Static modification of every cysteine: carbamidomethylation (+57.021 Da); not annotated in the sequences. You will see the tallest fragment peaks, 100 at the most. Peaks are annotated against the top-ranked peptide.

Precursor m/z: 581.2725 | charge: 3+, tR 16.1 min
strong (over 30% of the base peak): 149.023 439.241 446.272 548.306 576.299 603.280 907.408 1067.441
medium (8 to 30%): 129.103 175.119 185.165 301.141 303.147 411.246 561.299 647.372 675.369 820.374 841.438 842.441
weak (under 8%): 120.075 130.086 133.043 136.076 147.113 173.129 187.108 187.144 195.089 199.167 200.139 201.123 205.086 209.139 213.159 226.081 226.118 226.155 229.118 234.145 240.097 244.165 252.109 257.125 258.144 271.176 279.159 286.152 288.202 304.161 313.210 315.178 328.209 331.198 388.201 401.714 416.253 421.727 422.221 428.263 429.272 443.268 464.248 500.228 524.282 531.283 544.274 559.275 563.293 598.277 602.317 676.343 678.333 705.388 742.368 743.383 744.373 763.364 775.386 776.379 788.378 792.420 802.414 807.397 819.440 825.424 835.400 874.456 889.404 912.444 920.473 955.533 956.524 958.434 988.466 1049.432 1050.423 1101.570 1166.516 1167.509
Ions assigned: 175.119: y1; 288.202: y2; 446.272: y4; 561.299: y5; 763.364: y7; 820.374: y8; 907.408: y9; 1067.441: y10; 1166.516: y11; 439.241: b4; 576.299: b5; 675.369: b6; 835.400: b7; 271.176: y2-NH3; 428.263: y4-H2O; 544.274: y5-NH3; 889.404: y9-H2O; 1049.432: y10-H2O; 1050.423: y10-NH3; 559.275: b5-NH3; 411.246: a4; 548.306: a5; 647.372: a6; 226.118: int(PQ); 133.043: imm. C(cam); 1167.509: y11 isotope
Potential peptides:
- RGPQHVCSGSDDGTIR [near certain, 99%]
Elemental formula: C68H112N26O26S; Precursor mass error: -0.3 ppm; Matched intensity: 55%; Bonds covered: 10 of 15; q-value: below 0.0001; From protein: U5 small nuclear ribonucleoprotein 40 kDa protein (G4VPH0); Residues: 168-183; Organism: Schistosoma mansoni; Neutral mass: 1740.796 Da; Residues whose order the peaks leave open: R1-Q4, S10-D11, G13-T14

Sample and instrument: Biological source: Schistosoma mansoni. Sample conditions: material: male posterior third (back end); time: adult, 45 days after mouse infection; sex: male. Proteins were digested with trypsin.